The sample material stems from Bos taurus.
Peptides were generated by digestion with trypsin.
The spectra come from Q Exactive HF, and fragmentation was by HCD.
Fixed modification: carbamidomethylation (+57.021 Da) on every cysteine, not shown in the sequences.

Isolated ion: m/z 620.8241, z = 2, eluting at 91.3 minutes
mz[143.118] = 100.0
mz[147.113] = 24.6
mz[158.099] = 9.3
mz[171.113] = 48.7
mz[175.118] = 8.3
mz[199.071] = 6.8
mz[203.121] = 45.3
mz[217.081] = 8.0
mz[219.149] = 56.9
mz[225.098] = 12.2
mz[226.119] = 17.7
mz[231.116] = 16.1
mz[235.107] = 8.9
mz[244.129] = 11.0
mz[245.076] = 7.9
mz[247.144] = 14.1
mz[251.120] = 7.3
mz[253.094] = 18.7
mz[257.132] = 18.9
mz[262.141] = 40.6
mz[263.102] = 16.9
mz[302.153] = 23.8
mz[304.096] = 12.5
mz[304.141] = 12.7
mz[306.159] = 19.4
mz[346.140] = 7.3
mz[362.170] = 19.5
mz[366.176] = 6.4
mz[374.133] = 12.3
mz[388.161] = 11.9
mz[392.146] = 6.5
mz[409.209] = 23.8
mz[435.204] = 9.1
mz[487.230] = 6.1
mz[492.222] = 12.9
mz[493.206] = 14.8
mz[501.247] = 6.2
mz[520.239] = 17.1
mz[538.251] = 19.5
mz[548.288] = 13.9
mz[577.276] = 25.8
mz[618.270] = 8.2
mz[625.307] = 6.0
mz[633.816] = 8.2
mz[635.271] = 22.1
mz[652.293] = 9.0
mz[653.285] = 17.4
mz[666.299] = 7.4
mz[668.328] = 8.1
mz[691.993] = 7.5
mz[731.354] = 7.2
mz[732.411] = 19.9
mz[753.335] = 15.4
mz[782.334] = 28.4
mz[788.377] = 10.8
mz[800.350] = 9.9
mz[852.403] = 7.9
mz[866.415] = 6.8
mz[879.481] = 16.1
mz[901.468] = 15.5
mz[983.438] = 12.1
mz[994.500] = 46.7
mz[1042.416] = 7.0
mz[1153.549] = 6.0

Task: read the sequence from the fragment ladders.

The precursor at m/z 620.8241 with charge 2+ has a neutral mass of 1239.634 Da.

y series from the C-terminal end, starting value H2O + H+ (19.018):
y1 175.118: +156.100 = R
y2 306.159: +131.041 = M
y3 435.204: +129.045 = E
y4 548.288: +113.084 = L/I
y6 732.411: +184.123 = a gap that may be A + L/I (this step gives no order)
y7 879.481: +147.070 = F
y8 994.500: +115.019 = D
How far from the last y ion to MH+? 246.14 = a gap that may be F + V (this step gives no order)

b series read N-terminus first; origin at a proton (1.007):
b2 247.144: +246.137 = a gap that may be F + V (this step gives no order)
b3 362.170: +115.026 = D

From these steps alone: (246.137 Da)DF(184.123 Da)LEMR. Each L may be isoleucine.

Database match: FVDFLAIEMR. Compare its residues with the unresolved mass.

- FV: calculated 246.137, observed 246.137
- LA: calculated 184.121, observed 184.123
The whole peptide comes to 1239.632 Da, against 1239.634 measured.

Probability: 99%
Explained peaks:
y1 175.12
a2 219.15
b2 247.14
y2 306.16
b3 362.17
y3 435.20
y4 548.29
y6 732.41
y7 879.48
y8 994.50